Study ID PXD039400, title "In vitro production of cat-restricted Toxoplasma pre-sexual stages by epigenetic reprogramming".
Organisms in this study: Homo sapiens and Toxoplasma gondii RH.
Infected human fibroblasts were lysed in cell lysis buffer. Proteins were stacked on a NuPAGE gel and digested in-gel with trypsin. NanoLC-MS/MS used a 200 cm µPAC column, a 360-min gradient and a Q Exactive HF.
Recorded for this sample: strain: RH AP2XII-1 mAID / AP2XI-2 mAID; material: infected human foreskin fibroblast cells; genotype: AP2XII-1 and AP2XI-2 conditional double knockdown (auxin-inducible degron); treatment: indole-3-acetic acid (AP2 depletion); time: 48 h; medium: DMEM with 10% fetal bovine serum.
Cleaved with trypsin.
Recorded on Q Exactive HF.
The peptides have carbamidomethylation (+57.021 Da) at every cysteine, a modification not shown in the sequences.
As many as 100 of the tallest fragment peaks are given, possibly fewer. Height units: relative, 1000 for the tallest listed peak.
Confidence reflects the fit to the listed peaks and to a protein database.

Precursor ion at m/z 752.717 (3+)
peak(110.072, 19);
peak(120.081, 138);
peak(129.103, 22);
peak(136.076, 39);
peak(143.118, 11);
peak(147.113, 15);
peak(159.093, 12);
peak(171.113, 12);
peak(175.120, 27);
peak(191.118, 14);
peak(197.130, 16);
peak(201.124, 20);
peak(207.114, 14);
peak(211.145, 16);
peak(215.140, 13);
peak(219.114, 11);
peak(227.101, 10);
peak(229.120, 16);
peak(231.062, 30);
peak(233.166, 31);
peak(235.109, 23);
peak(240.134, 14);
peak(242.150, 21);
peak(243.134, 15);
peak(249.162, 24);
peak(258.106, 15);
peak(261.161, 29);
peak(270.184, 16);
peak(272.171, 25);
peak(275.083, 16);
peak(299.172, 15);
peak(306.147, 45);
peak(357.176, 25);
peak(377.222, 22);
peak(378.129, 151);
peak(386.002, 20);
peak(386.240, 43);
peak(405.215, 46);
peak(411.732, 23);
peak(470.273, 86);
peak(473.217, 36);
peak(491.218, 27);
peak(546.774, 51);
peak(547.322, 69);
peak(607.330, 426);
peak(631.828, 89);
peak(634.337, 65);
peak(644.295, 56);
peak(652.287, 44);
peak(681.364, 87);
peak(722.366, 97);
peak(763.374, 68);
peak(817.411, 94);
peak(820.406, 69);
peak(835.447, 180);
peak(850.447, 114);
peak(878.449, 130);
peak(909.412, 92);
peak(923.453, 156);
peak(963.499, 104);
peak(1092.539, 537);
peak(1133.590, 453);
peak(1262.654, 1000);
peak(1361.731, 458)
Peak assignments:
m/z 175.120: y1 +R
m/z 272.171: y2 +P
m/z 470.273: y4 +PT
m/z 607.330: y5 +H
m/z 722.366: y6 +D
m/z 835.447: y7 +I
m/z 963.499: y8 +Q
m/z 1092.539: y9 +E
m/z 546.774: y9^2
m/z 1262.654: y11 +GI
m/z 631.828: y11^2
m/z 1361.731: y12 +V
m/z 681.364: y12^2
m/z 231.062: b2 +DD
m/z 378.129: b3 +F
m/z 491.218: b4 +I
m/z 143.118: AV-28 internal
m/z 171.113: AV internal
m/z 201.124: ID-28 internal
m/z 207.114: YA-28 internal
m/z 215.140: IE-28 internal
m/z 229.120: ID internal
m/z 233.166: FI-28 internal
m/z 235.109: YA internal
m/z 242.150: QI internal
m/z 243.134: IE internal
m/z 261.161: FI internal
m/z 270.184: AVV internal
m/z 306.147: YAA internal
m/z 357.176: QID internal
m/z 405.215: YAAV internal
m/z 110.072: imm H
m/z 120.081: imm F
m/z 136.076: imm Y
Sequences that fit:
* DDFIYAAVVGIEQIDHPTPR (prob. 99%)
Mods: none
Formula: C102H154N26O32
Calculated monoisotopic mass: 2255.1222 Da
Cleavages seen: 13 of 19
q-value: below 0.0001
Taxon: Toxoplasma gondii